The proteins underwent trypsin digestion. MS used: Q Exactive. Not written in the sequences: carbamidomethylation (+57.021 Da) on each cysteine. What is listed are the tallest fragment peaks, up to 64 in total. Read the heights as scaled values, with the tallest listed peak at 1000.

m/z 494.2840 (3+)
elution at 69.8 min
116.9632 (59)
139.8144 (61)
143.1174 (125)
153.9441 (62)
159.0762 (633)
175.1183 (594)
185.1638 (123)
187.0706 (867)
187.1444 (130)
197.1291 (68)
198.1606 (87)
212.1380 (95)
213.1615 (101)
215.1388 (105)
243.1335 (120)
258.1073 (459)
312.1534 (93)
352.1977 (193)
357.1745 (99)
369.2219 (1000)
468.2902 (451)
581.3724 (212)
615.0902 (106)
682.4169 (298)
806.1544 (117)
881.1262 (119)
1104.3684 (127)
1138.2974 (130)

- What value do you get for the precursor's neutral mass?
  The m/z less the proton mass (1.00728), all multiplied by 3, is 1479.830 Da.

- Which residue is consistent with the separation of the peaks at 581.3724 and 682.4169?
  The separation is 101.0445, consistent with threonine (T) at residue mass 101.0477.

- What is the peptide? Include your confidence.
  DAAVLESLTLVPPR
Probability: 99%

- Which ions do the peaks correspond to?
  159.0762,a2+
175.1183,y1+
187.0706,b2+
187.1444,internal LT-CO
197.1291,internal VP
215.1388,internal LT
243.1335,internal LE
258.1073,b3+
352.1977,y3-NH3+
357.1745,b4+
369.2219,y3+
468.2902,y4+
581.3724,y5+
682.4169,y6+